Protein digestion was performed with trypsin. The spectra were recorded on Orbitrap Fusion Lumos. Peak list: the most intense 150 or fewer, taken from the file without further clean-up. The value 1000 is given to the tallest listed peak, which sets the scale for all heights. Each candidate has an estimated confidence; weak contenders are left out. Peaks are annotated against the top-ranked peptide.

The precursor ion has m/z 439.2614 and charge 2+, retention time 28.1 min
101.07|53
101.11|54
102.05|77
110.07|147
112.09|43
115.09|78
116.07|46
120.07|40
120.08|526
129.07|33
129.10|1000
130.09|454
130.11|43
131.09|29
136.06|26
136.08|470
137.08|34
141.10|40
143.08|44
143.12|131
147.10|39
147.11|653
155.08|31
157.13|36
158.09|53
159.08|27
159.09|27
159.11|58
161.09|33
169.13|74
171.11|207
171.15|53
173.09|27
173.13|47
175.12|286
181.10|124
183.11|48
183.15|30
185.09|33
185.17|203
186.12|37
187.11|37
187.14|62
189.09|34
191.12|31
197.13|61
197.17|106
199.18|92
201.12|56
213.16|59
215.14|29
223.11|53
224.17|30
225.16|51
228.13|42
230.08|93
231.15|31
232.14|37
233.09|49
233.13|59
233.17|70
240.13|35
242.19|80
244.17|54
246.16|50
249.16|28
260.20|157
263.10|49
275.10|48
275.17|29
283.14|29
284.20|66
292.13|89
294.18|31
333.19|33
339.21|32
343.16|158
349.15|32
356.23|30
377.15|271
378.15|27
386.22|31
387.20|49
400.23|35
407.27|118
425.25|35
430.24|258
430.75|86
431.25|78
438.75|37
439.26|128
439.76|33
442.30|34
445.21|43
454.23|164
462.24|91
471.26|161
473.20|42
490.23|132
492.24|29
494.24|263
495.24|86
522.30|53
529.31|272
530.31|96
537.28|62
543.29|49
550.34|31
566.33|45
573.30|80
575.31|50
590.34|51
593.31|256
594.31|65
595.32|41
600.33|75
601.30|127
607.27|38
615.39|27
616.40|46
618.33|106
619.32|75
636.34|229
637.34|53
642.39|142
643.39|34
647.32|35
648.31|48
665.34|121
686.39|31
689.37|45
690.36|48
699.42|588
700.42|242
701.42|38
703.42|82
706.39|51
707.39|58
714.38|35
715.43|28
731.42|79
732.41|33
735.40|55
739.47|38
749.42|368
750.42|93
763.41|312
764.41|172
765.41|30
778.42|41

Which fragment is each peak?
y(1)+ at 147.11 | y(2)+ at 260.20 | y(3)+ at 407.27 | y(4)+ at 522.30 | y(5)+ at 636.34 | y(6)+ at 749.42 | b(2)+ at 242.19 | b(3)+ at 356.23 | b(4)+ at 471.26 | b(5)+ at 618.33 | y(1)-H2O+ at 129.10 | y(1)-NH3+ at 130.09 | b(2)-H2O+ at 224.17 | b(2)-NH3+ at 225.16 | b(3)-NH3+ at 339.21 | b(4)-NH3+ at 454.23 | b(5)-NH3+ at 601.30 | b(6)-NH3+ at 714.38 | a(1)+ at 101.11 | prec-NH3++ at 430.75 | prec++ at 439.26 | int(LND) at 343.16 | int(NDF) at 377.15 | int(LNDF) at 490.23 | Imm-F at 120.08 | y(1)-H2O+ isotope at 130.11 | y(1)-NH3+ isotope at 131.09 | int(NDF) isotope at 378.15 | prec-NH3++ isotope at 431.25 | prec++ isotope at 439.76 | y(5)+ isotope at 637.34 | y(6)+ isotope at 750.42

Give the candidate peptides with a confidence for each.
{"KLNDFIK": "confident, 98%"}

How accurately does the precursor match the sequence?
Error +1.5 ppm vs. calculated m/z 439.2607.